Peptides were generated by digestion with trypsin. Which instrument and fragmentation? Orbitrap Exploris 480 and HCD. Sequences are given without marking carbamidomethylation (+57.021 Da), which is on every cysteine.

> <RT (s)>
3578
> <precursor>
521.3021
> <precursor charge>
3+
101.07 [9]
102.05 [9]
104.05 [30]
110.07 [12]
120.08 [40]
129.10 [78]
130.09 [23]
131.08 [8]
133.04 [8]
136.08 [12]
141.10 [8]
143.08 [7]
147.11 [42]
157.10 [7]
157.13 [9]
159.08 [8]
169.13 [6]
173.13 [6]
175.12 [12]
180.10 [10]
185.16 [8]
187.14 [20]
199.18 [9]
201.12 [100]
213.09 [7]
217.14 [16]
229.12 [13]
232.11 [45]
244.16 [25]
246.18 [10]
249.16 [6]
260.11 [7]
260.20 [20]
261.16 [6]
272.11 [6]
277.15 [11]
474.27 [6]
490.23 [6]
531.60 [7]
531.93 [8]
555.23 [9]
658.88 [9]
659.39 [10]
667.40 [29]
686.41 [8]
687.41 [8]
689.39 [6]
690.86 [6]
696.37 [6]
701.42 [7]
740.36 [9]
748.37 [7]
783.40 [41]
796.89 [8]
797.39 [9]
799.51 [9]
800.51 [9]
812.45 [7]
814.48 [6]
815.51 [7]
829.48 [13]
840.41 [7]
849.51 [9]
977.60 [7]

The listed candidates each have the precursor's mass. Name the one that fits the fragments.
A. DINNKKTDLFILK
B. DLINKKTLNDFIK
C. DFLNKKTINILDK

A, peptide DINNKKTDLFILK. Count of matched b and y ions: 7 for A, 4 for B and 2 for C.

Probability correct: 99%
Peak annotations:
y1 +K: 147.11
y2 +L: 260.20
y3^2 +I: 187.14
y7: 849.51
y8 +K: 977.60
y11^2 +NNK: 667.40
b2 +DI: 229.12
y1-H2O: 129.10
y1-NH3: 130.09
y11-NH3^2: 658.88
a2: 201.12
immonium F: 120.08
y11-NH3^2 isotope: 659.39